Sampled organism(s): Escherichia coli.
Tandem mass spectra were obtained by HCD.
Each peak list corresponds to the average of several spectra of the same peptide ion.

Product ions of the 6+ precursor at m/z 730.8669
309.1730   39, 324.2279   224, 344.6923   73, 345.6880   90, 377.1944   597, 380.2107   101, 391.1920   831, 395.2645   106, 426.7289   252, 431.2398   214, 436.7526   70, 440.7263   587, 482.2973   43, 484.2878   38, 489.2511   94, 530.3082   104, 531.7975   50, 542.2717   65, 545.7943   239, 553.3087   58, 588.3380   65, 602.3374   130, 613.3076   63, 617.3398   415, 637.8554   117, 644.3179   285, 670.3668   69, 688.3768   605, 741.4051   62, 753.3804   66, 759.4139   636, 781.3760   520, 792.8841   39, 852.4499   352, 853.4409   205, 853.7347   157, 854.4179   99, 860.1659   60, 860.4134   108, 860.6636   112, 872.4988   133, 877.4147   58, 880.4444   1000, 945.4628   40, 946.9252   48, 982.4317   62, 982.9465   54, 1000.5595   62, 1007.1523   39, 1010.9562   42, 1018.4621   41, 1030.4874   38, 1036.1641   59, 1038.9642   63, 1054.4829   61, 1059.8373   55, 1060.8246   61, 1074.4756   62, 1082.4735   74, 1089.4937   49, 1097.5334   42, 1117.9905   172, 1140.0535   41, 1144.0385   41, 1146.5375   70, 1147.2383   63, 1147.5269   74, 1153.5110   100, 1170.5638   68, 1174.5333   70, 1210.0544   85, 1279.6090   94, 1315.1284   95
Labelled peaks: 431.2398 = y3 +FHK | 530.3082 = y4 +V | 617.3398 = y5 +S | 309.1730 = y5 2+ | 688.3768 = y6 +A | 344.6923 = y6 2+ | 759.4139 = y7 +A | 380.2107 = y7 2+ | 872.4988 = y8 +L | 436.7526 = y8 2+ | 1000.5595 = y10 +GA | 1007.1523 = y29 3+ | 1036.1641 = y30 3+ +S | 1059.8373 = y31 3+ +A | 1097.5334 = y32 3+ +I | 484.2878 = b4 | 644.3179 = b5 +C[Carbamidomethyl] | 781.3760 = b6 +H | 391.1920 = b6 2+ | 880.4444 = b7 +V | 440.7263 = b7 2+ | 489.2511 = b8 2+ +P | 545.7943 = b9 2+ +L | 602.3374 = b10 2+ +I | 637.8554 = b11 2+ +A | 670.3668 = y6-H2O | 741.4051 = y7-H2O | 753.3804 = a6 | 852.4499 = a7 | 324.2279 = internal-PLI | 395.2645 = internal-PLIA | 482.2973 = internal-PLIAS | 853.4409 = a7 isotope
Putative peptide: VREVC[Carbamidomethyl]HVPLIASGGAGTMEHFLEAFRDADVDGALAASVFHK
Estimated probability: 90%
Elemental formula: C193H299N55O58S2
Share of listed intensity explained: 68%
Source protein: Imidazole glycerol phosphate synthase subunit HisF (hisF, P60664)
Position in protein: 196-236
Order taken from the database: V1-V4, G13-D31, G32-A33, F39-K41